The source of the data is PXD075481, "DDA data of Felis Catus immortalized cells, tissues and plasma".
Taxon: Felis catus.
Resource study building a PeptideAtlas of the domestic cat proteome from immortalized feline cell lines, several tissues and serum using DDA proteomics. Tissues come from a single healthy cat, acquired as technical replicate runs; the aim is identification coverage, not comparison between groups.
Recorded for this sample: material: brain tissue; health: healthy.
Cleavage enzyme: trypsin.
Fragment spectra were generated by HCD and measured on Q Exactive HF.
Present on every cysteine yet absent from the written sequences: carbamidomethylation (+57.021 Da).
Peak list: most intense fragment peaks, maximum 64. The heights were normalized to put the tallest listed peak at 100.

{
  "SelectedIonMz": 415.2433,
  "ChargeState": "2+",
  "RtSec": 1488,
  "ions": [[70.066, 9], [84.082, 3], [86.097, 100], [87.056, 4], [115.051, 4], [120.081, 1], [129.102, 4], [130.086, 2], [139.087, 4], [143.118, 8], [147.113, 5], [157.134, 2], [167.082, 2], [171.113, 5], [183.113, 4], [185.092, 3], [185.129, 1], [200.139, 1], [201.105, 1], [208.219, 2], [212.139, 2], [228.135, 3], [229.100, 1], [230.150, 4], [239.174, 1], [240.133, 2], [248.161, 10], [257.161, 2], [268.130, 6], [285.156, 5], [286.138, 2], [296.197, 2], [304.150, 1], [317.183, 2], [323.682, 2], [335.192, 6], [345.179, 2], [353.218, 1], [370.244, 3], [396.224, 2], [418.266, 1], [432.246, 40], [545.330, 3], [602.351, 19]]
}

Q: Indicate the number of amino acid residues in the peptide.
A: The peptide is 9 residues long.

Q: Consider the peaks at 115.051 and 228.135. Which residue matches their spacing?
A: For a gap of 113.084, the match is leucine or isoleucine (L/I), with residue mass 113.084.

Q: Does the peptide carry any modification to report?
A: Negative.

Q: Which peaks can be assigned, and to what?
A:
imm P: 70.066
imm K-NH3: 84.082
imm L/I: 86.097
a2: 87.056
b2: 115.051
y1-H2O: 129.102
y1-NH3: 130.086
int(GL-CO): 143.118
y1: 147.113
int(PS-H2O): 167.082
int(GL): 171.113
int(PS): 185.092
a3: 200.139
b3: 228.135
y2-H2O: 230.150
y2: 248.161
a4: 257.161
int(PST-H2O): 268.130
b4: 285.156
int(PST): 286.138
y3-H2O: 317.183
y3: 335.192
y4: 432.246
y5: 545.330
y6: 602.351

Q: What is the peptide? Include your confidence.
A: GGLGLPSTK (99%)

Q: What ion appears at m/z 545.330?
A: The ion at m/z 545.330 is y5, corresponding to the last 5 residues (LPSTK), charge 1+.

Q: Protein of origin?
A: Ubiquinol-cytochrome c reductase core protein 2 (UQCRC2, A0ABI7YQ76), residues 242 to 250.